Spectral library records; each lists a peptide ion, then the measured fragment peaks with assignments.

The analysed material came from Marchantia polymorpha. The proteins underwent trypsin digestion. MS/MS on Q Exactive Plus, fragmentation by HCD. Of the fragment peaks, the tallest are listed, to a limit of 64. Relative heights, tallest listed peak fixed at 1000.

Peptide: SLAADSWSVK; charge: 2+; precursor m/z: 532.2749
    173.128; 1000 = a2
    863.424; 523 = y8
    475.249; 497
    201.123; 401 = b2
    130.065; 341
    517.201; 312
    147.113; 301 = y1
    136.076; 256
    852.441; 240
    739.354; 230
    183.149; 230
    128.058; 214
    129.102; 212 = y1-H2O
    523.714; 167
    468.674; 163
    211.144; 162
    175.119; 162
    489.193; 148
    792.402; 144
    130.086; 133 = y1-NH3
    738.355; 131
    170.060; 130
    143.118; 122
    100.064; 121
    120.081; 110
    949.492; 107
    721.349; 107 = y6
    510.707; 95
    524.203; 94
    556.182; 94
    474.746; 91
    310.176; 84
    171.112; 82
    272.160; 82 = b3
    555.171; 79
    333.213; 77 = y3
    466.737; 75
    606.322; 74 = y5
    508.699; 72
    131.082; 70
    892.310; 66
    851.434; 63
    882.461; 60
    102.055; 59
    159.076; 57
    906.337; 57
    625.308; 52
    270.041; 52
    199.107; 50
    143.082; 50
    514.257; 50
    480.195; 49
    508.191; 48
    228.134; 48
    735.409; 47
    215.139; 46
    479.232; 45
    444.664; 45
    159.091; 44 = imm. W
    115.087; 42
    888.323; 42
    199.181; 42
    511.271; 42
    523.278; 42
How sure: very high

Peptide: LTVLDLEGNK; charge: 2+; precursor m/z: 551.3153
    187.144; 1000 = a2
    887.489; 857
    215.139; 436 = b2
    717.386; 289
    201.123; 217 = int. TV
    788.414; 201 = y7
    602.361; 180
    816.457; 174
    286.175; 152
    675.328; 140 = y6
    489.275; 126
    296.196; 123 = b3-H2O
    197.128; 96 = b2-H2O
    143.117; 84
    775.393; 80
    988.527; 77 = y9
    185.164; 77 = int. VL-CO
    318.177; 69 = y3
    872.441; 69
    213.159; 68 = int. VL
    142.122; 57
    129.102; 51 = y1-H2O
    286.139; 50
    560.301; 49 = y5
    229.117; 40 = int. LD
    101.071; 39
    173.128; 39 = int. TV-CO
    171.112; 36
    152.107; 32
    169.133; 31
    175.119; 31
    447.218; 30 = y4
    328.187; 27 = int. VLD
    187.161; 27
    774.391; 26
    187.126; 24
    201.105; 24
    869.472; 23 = y8-H2O
    887.669; 21
    388.200; 21
    261.154; 21 = y2
    871.437; 19
    147.112; 17 = y1
    683.393; 17
    677.339; 15
    682.972; 15
    387.698; 15
    125.108; 15
    357.177; 15
    472.255; 15
    474.776; 14
    475.019; 14
    287.175; 14
    432.255; 13
    211.006; 13
    887.627; 13
    484.339; 12
    210.713; 12
    542.890; 12
    248.160; 12
    887.312; 12
    156.101; 12
    141.308; 12
    619.207; 11
How sure: high

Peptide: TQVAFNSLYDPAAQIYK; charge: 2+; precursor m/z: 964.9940
    230.113; 1000 = b2
    790.443; 692 = y7
    329.181; 471 = b3
    1068.534; 294 = y9
    400.218; 236 = b4
    1382.692; 207 = y12
    905.470; 199 = y8
    119.081; 155
    1529.758; 147 = y13
    1268.648; 146 = y11
    1600.801; 127 = y14
    310.175; 119 = y2
    1181.616; 118 = y10
    195.076; 94
    551.318; 91 = y4
    481.276; 81 = int. PAAQI
    120.081; 80 = imm. F
    423.259; 79 = y3
    622.354; 77 = y5
    368.193; 77 = int. PAAQ
    759.364; 69
    147.112; 69 = y1
    547.287; 61 = b5
    1699.862; 53 = y15
    136.075; 49 = imm. Y
    382.208; 46 = b4-H2O
    129.102; 45 = y1-H2O
    202.118; 43 = a2
    262.117; 41 = int. FN
    228.134; 40 = int. QV
    171.112; 40 = int. VA
    529.278; 39 = b5-H2O
    644.313; 39
    365.181; 37
    101.071; 37 = imm. Q
    596.305; 36
    1365.665; 36 = y12-NH3
    383.191; 36 = b4-NH3
    311.173; 34 = b3-H2O
    212.102; 34 = b2-H2O
    483.218; 32
    1512.740; 31 = y13-NH3
    327.166; 30
    299.170; 29 = int. QVA
    1074.613; 29
    534.291; 28 = y4-NH3
    519.299; 28
    646.277; 28
    130.086; 28 = y1-NH3
    318.181; 28 = int. VAF
    312.153; 27 = b3-NH3
    219.112; 26 = int. AF
    213.087; 26 = b2-NH3
    333.155; 26 = int. AFN
    748.358; 25 = b7
    844.427; 25
    1260.684; 24
    446.297; 24
    202.082; 24 = int. NS
    1030.466; 24
    432.224; 24 = int. VAFN
    372.225; 23 = a4
    530.263; 23 = b5-NH3
    431.230; 22
How sure: very high

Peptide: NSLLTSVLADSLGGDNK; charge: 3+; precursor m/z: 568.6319
    490.224; 1000 = y5
    876.403; 534 = y9
    475.225; 468
    805.365; 467 = y8
    315.166; 414 = b3
    732.362; 374
    261.155; 369 = y2
    690.342; 351 = y7
    697.387; 291 = b7-H2O
    169.097; 268
    129.102; 267 = y1-H2O
    603.307; 244 = y6
    645.330; 234
    202.082; 214 = b2
    433.204; 175 = y4
    989.485; 173 = y10
    845.445; 155
    858.406; 141
    173.128; 137 = int. SL-CO
    174.087; 134 = a2
    159.091; 134
    428.248; 131 = b4
    157.133; 131 = int. LA-CO
    120.081; 129
    598.318; 126 = b6-H2O
    679.380; 123
    705.320; 121
    580.308; 121
    270.145; 118
    723.332; 116
    745.347; 112
    201.123; 107 = int. SL
    185.128; 107 = int. LA
    187.071; 106 = int. AD
    141.102; 102
    836.407; 101
    854.424; 90
    715.390; 90 = b7
    226.118; 88
    297.156; 87 = b3-H2O
    298.139; 85 = b3-NH3
    136.076; 85
    244.129; 83 = y2-NH3
    588.308; 80
    282.181; 78
    147.112; 78 = y1
    680.365; 77
    277.118; 77
    232.139; 76
    418.202; 74
    157.060; 70
    787.357; 70 = y8-H2O
    483.255; 69
    596.338; 69
    300.156; 69 = int. LAD
    249.122; 69
    199.180; 69 = int. LL-CO
    256.092; 66
    741.338; 65
    383.226; 65
    727.335; 63
    360.153; 62
    227.175; 61 = int. LL
    376.181; 59 = y3
How sure: very high